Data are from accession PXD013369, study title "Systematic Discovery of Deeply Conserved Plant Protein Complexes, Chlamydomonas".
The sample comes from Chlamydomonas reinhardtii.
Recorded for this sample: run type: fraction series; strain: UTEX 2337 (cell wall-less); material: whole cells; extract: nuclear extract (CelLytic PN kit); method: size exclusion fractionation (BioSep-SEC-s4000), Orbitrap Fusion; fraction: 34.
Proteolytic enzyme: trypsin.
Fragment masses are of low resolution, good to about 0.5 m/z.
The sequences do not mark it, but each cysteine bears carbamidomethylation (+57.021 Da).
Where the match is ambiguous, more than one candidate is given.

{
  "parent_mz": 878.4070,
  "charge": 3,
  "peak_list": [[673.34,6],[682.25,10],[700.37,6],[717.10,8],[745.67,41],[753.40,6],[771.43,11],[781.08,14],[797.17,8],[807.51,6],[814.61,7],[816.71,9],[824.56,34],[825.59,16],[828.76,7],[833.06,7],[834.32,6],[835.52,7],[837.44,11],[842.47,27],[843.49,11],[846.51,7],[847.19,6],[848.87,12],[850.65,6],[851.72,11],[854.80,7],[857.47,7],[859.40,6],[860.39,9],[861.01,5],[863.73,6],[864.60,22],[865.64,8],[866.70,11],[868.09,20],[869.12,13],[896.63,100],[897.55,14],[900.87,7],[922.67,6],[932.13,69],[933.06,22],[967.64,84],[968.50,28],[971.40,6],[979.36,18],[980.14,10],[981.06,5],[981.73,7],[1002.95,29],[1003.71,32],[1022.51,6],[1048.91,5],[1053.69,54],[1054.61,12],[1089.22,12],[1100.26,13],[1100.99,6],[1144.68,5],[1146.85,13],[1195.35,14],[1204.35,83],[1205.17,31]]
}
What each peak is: 682.25 is b7-H2O | 700.37 is b7 | 745.67 is y19++ | 753.40 is b8-H2O | 771.43 is b8 | 781.08 is y20++ | 824.56 is y21++ | 842.47 is b9 | 843.49 is b9 iso1 | 868.09 is y22++ | 896.63 is y23++ | 932.13 is y24++ | 967.64 is y25++ | 1002.95 is y26++ | 1053.69 is y27++ | 1089.22 is y28++ | 1144.68 is b13 | 1146.85 is y29++ | 1204.35 is y30++
Plausible peptides:
1. IIDDATAAAGSSAGSGGGGGGGGKGPGQAGM[+15.9949]K [very likely]
Error: -5.9 ppm
Explained intensity: 57%
From protein: Uncharacterized protein (CHLRE_07g349400v5, A0A2K3DL85)
Residues: 147-178